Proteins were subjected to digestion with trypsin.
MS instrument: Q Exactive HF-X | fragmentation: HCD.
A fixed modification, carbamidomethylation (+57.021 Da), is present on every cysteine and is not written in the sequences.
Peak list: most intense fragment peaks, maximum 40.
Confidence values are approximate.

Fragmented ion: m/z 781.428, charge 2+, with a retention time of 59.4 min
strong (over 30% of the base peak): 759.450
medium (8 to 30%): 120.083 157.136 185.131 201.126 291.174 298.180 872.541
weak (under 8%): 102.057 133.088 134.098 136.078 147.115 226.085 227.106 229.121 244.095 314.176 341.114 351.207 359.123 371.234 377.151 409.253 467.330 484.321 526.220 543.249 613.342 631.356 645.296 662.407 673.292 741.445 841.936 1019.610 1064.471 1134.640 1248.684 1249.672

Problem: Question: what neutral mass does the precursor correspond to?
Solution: 1560.841 Da = 2 × (m/z − 1.00728).

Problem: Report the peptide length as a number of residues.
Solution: Residues: 14.

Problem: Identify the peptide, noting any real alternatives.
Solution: ALENDFLPPTIGFK - 99%

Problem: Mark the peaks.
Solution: {"immonium E": 102.057, "immonium F": 120.083, "y1": 147.115, "a2": 157.136, "b2": 185.131, "int(EN-H2O)": 226.085, "int(EN)": 244.095, "b3": 314.176, "int(END-H2O)": 341.114, "y3": 351.207, "int(END)": 359.123, "int(NDF)": 377.151, "int(LPPT)": 409.253, "b5-NH3": 526.220, "b5": 543.249, "int(PPTIGF)": 613.342, "b6-NH3": 673.292, "y7-H2O": 741.445, "y7": 759.450, "y8": 872.541, "y9": 1019.610, "y10": 1134.640, "y11": 1248.684}

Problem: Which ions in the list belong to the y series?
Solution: y1, y3, y7, y8, y9, y10 and y11.

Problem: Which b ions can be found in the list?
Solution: b2, b3 and b5.

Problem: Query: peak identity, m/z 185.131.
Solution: m/z 185.131 represents b2, namely the first 2 residues (AL), charge 1+.